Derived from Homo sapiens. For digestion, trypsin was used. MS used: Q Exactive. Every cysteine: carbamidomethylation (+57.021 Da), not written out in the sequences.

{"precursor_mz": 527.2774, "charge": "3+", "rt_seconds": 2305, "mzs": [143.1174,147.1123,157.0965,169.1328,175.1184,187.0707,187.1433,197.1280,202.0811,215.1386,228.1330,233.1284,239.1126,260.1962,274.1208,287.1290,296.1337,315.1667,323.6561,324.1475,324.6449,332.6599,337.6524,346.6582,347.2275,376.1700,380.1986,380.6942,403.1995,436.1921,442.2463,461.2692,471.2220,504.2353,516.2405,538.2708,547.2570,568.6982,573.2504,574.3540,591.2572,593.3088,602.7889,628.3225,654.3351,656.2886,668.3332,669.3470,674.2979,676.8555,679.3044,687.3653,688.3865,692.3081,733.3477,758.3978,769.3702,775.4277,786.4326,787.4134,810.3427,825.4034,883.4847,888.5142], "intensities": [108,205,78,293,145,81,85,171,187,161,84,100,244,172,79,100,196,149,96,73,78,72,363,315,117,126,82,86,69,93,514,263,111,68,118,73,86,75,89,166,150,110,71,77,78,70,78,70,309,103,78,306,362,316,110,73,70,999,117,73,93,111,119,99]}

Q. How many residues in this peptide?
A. Peptide length = 14 residues.

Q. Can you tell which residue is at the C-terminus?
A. K (lysine).

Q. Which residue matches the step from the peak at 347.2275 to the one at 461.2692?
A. They sit 114.0417 apart, and that matches asparagine (N) (residue mass 114.0429).

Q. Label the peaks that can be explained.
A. 147.1123 = y1 +K | 260.1962 = y2 +I | 347.2275 = y3 +S | 461.2692 = y4 +N | 574.3540 = y5 +I | 775.4277 = y7 +SN | 888.5142 = y8 +L | 239.1126 = b2 +TH | 376.1700 = b3 +H | 591.2572 = b5 +TN | 296.1337 = b5(2+) | 692.3081 = b6 +T | 346.6582 = b6(2+) | 403.1995 = b7(2+) +L | 758.3978 = y7-NH3 | 573.2504 = b5-H2O | 287.1290 = b5-H2O(2+) | 674.2979 = b6-H2O | 337.6524 = b6-H2O(2+) | 187.1433 = internal-TL-CO | 197.1280 = internal-TL-H2O | 202.0811 = internal-SN | 215.1386 = internal-TL | 228.1330 = internal-NI | 315.1667 = internal-LSN

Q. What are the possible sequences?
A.
1) THHTNTLSNINSIK (prob. 99%)

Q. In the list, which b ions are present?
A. b2, b3, b5, b6 and b7.

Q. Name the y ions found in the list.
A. y1, y2, y3, y4, y5, y7 and y8.

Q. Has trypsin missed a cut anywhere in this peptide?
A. None.